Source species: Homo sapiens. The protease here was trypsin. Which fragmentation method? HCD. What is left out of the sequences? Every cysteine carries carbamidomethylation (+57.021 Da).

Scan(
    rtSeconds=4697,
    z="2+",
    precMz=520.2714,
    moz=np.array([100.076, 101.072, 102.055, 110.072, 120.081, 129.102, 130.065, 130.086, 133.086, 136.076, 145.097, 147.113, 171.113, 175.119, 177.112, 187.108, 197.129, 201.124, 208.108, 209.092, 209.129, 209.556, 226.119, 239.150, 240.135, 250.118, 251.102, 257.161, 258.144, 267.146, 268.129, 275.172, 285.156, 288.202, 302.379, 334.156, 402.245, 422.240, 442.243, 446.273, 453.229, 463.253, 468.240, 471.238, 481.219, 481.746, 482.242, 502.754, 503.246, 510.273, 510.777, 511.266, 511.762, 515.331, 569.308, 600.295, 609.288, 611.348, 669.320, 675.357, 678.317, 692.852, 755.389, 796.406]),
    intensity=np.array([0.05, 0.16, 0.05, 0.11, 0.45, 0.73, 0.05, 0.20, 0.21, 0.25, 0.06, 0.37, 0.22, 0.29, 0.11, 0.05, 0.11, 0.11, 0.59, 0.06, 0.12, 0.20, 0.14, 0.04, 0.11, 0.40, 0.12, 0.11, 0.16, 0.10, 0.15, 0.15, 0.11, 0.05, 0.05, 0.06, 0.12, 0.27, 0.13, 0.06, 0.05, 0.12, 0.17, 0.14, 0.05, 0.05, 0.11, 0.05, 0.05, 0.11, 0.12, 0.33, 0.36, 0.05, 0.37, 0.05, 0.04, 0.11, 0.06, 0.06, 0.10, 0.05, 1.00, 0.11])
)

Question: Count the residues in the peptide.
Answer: Its length is 7 residues.

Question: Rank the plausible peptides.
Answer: [+42.0106]-NKWFFQK
How sure: high, 99%

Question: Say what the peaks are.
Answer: y1 +K = 147.113; y2 +Q = 275.172; y3 +F = 422.240; y4 +F = 569.308; y5 +W = 755.389; y6(2+) +K = 442.243; b2 +[+42.0106]-NK = 285.156; b3 +W = 471.238; y1-H2O = 129.102; y1-NH3 = 130.086; y2-NH3 = 258.144; b2-H2O = 267.146; b2-NH3 = 268.129; b3-H2O = 453.229; b4-H2O = 600.295; a2 = 257.161; parent-H2O(2+) = 511.266; parent-NH3(2+) = 511.762; internal WF = 334.156; Imm-Q = 101.072; Imm-F = 120.081

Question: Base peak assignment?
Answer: The ion y5 accounts for m/z 755.389: the last 5 residues (WFFQK), charge 1+.

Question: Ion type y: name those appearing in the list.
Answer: y1, y2, y3, y4, y5 and y6.

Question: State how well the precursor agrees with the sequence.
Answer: From the calculated m/z, 520.2716, an error of -0.4 ppm follows.

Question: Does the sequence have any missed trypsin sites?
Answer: Total missed: 1 (after K2).